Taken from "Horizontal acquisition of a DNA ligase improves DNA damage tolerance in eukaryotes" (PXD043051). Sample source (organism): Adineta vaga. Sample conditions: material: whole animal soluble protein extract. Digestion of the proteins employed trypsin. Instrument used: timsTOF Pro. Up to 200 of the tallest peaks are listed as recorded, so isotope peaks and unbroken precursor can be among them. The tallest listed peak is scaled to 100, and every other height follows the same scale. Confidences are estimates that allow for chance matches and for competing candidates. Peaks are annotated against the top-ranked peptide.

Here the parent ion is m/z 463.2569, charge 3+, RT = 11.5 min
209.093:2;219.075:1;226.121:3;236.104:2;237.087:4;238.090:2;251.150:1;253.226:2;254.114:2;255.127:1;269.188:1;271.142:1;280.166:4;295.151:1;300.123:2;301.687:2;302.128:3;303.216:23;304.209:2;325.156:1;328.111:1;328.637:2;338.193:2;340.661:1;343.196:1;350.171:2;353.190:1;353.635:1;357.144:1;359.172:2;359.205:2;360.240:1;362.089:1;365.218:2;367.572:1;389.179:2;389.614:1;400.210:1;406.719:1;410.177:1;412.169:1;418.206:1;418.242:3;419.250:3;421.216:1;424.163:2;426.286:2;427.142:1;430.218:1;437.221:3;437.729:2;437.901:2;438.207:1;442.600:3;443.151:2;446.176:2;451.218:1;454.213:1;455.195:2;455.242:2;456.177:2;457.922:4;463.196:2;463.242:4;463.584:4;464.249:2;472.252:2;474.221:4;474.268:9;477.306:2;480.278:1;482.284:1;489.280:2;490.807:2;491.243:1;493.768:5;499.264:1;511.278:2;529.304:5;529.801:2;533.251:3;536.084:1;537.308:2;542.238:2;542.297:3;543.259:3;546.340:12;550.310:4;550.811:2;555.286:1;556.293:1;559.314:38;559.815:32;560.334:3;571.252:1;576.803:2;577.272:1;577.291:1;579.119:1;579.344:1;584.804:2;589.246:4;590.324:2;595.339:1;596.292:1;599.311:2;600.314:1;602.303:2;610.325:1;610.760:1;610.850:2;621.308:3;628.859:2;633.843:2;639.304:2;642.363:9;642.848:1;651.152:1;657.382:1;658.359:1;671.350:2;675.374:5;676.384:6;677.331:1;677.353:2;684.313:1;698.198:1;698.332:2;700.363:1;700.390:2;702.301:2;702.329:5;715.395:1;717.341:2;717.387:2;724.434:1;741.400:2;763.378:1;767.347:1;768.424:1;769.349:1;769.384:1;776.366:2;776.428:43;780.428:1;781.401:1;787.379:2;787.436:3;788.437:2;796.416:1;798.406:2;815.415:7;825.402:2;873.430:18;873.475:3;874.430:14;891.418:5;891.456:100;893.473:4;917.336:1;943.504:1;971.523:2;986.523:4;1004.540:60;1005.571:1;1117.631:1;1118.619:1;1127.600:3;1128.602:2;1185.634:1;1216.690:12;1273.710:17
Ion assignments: 303.216: y2 +KR, 418.242: y3 +D, 546.340: y4 +K, 675.374: y5 +E, 338.193: y5++, 776.428: y6 +T, 891.456: y7 +D, 1004.540: y8 +I, 1117.631: y9 +L, 559.314: y9++, 1216.690: y10 +V, 1273.710: y11 +G, 271.142: b3 +NGV, 529.304: y4-NH3, 657.382: y5-H2O, 658.359: y5-NH3, 873.430: y7-H2O, 437.221: y7-H2O++, 986.523: y8-H2O, 493.768: y8-H2O++, 550.310: y9-H2O++, 628.859: y11-NH3++, 254.114: b3-NH3, 480.278: b5-NH3, 825.402: b8-NH3, 474.221: internal-DTEK, 550.811: y9-H2O++ isotope, 559.815: y9++ isotope, 874.430: y7-H2O isotope
Shortlist: {"NGVLIDTEKDKR": "confident"}
Modifications: none
Molecular formula: C58H102N18O21
Theoretical neutral mass: 1386.7467 Da
Precursor error: +1.6 ppm
Backbone bonds with an ion: 10 of 11
Neutral mass: 1386.749 Da
Order not fixed by the main ion series: K11-R12